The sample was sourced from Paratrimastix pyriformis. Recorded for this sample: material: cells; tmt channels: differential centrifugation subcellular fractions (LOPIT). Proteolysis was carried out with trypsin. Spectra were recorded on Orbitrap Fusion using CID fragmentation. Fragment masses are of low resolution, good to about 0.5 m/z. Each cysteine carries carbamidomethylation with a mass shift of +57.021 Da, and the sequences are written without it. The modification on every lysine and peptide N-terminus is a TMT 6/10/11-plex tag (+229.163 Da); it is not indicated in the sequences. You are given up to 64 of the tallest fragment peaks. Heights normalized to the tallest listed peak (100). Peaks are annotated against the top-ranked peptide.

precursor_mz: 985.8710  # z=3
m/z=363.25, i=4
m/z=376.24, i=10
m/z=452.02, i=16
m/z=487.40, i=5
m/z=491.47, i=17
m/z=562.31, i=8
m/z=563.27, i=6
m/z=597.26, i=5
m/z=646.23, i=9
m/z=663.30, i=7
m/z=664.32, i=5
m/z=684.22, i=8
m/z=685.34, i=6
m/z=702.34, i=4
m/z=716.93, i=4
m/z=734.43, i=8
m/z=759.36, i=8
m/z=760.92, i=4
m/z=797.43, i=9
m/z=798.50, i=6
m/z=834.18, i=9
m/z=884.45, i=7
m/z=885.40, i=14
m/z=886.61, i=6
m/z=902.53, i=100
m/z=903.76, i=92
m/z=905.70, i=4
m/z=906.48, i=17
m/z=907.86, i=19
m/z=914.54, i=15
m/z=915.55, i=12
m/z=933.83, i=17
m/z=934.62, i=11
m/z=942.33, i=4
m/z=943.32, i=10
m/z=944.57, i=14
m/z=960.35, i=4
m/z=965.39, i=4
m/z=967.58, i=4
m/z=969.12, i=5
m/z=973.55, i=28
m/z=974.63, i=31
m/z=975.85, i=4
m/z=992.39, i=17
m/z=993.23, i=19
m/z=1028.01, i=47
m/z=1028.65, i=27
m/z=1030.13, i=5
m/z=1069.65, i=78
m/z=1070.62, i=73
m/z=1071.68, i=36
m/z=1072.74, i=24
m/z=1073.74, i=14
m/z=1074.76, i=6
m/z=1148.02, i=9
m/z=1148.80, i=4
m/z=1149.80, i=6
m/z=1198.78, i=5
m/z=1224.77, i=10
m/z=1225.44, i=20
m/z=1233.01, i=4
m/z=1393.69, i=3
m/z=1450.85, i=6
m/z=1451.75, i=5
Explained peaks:
ion	m/z
y7	902.53
b7	1069.65
b17++	1028.01
y8	973.55
b15-H2O++	933.83
y2	491.47
b6	906.48
b16++	992.39
y7++	452.02
y1	376.24
y3	562.31
b5	759.36
y5	734.43
y4	663.30
y7-H2O	884.45
y8++	487.40
ID: DMGLLFYPPSVSFSLVAPAATADK
Match probability: 99%
Mods: only the fixed ones | Formula: C132[13C]8H217N27[15N]2O38S | Precursor mass error: +1.4 ppm | Intensity explained: 39% | Cleavages seen: 10 of 23 | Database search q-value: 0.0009 | Organism: Paratrimastix pyriformis | Residues whose order the peaks leave open: D1-L5, P8-V16, P18-A19